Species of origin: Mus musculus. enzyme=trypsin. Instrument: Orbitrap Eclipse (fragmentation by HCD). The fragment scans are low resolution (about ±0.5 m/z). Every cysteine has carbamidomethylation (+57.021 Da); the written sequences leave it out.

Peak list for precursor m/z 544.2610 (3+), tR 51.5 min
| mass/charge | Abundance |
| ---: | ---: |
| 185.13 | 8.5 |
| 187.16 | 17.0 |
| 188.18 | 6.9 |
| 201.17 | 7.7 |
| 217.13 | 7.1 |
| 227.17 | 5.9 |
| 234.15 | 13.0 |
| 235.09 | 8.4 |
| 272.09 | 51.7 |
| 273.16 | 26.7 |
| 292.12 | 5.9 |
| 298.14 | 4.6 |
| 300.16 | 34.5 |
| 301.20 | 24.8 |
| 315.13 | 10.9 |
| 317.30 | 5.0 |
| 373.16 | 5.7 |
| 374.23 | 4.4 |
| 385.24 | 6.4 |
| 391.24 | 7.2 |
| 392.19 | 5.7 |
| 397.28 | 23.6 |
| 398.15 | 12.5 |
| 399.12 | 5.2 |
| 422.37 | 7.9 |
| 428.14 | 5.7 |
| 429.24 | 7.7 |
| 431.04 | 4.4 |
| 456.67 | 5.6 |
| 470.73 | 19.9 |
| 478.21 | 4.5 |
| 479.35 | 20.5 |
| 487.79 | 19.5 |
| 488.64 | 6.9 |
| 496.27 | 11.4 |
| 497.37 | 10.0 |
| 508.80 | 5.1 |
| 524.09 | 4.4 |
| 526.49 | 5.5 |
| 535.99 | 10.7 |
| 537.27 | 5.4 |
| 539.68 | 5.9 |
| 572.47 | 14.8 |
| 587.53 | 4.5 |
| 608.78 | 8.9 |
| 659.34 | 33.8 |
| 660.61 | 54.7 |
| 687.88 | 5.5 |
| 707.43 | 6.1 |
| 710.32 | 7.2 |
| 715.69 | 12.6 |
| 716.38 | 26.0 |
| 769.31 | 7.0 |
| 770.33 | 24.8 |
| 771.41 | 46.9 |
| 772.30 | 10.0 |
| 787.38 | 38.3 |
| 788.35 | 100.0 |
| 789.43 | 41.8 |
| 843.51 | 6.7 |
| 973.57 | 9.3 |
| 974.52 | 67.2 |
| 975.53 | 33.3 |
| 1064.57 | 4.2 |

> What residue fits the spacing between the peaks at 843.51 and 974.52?
Gap: 131.01 | Match: methionine (M) | Residue mass: 131.04

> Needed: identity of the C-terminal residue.
Arginine, symbol R.

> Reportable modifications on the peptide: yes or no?
No modification to report.

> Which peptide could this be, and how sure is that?
GPYHAMMAARGGGAGAR
Confidence: 98%

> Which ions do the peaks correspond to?
300.16: b3-18
422.37: y10^2+
487.79: y11^2+
572.47: b11^2+
770.33: b7-18
787.38: y16^2+
788.35: b7
789.43: b7 M+1
843.51: y10
974.52: y11
975.53: y11 M+1